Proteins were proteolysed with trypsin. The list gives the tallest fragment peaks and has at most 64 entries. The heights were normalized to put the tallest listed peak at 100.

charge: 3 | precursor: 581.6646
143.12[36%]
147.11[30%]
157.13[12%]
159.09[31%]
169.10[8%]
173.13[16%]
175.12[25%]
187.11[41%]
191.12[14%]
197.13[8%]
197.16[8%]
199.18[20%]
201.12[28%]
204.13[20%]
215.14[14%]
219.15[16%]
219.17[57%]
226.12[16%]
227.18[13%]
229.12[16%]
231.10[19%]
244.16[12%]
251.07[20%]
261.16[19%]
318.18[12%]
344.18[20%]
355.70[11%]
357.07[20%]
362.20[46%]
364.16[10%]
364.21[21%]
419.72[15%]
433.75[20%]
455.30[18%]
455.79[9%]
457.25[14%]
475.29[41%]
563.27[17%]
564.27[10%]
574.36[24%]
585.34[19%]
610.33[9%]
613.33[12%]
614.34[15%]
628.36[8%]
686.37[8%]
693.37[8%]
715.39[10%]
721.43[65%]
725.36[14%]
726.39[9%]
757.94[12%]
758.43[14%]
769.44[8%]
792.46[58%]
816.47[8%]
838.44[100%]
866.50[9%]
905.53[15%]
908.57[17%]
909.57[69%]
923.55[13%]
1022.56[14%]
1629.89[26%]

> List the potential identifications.
LDQ[Deamidated]RVPQIAFVITGGK
How sure: high, 95%

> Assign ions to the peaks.
147.11 [y_1 +K] | 204.13 [y_2 +G] | 261.16 [y_3 +G] | 362.20 [y_4 +T] | 475.29 [y_5 +I] | 574.36 [y_6 +V] | 721.43 [y_7 +F] | 792.46 [y_8 +A] | 757.94 [y_14++] | 1629.89 [y_15 +D] | 229.12 [b_2 +LD] | 613.33 [b_5 +Q[Deamidated]RV] | 355.70 [b_6++ +P] | 838.44 [b_7 +Q] | 419.72 [b_7++] | 1022.56 [b_9 +IA] | 187.11 [y_2-NH3] | 693.37 [b_6-NH3] | 201.12 [a_2] | 197.13 [internal VP] | 215.14 [internal IT] | 226.12 [internal PQ] | 318.18 [internal AFV]

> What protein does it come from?
Collagen alpha-3(VI) chain (COL6A3, P12111), residues 1739 to 1754.